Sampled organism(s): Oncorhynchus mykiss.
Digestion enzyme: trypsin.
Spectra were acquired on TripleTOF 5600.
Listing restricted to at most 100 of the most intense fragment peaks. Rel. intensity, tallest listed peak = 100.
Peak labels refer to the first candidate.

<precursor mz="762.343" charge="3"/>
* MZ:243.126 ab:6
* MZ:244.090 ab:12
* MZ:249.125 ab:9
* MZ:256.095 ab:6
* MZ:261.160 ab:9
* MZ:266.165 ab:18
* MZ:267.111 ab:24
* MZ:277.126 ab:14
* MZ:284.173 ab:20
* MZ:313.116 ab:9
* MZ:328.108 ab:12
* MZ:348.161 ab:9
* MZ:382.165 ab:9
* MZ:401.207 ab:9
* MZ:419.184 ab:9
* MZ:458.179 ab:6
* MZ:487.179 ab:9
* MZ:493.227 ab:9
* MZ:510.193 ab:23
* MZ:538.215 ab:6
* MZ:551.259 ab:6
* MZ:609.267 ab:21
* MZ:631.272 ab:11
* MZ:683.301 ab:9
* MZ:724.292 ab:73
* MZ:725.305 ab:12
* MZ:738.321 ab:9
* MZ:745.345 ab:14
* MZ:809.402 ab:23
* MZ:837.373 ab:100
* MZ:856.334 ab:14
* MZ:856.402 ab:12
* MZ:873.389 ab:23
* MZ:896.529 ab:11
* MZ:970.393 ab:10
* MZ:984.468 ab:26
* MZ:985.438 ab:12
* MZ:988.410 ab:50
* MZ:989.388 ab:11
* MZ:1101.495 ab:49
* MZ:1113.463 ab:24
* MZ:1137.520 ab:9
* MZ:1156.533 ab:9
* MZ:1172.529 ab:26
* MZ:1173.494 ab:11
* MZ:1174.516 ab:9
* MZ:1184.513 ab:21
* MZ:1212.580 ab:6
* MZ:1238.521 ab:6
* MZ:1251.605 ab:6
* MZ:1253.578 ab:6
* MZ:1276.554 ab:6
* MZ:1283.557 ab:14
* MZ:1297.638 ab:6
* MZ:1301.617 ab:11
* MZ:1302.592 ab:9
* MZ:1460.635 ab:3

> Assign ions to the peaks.
837.373 [b7]; 724.292 [b6]; 988.410 [y8]; 1101.495 [y9]; 1172.529 [y10]; 267.111 [b2]; 1113.463 [b9]; 510.193 [b4]; 873.389 [y7]; 1184.513 [b10]; 609.267 [b5]; 284.173 [y2]; 1283.557 [y11-H2O]; 244.090 [EN internal]; 970.393 [y8-H2O]; 487.179 [DQNE internal]; 261.160 [LF internal]; 419.184 [b7 2+]; 551.259 [y9 2+]

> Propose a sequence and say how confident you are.
#1 HENEVDLFEAIDQNESMHK	99%

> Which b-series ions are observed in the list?
b2, b4, b5, b6, b7, b9 and b10.

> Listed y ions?
y2, y7, y8, y9 and y10.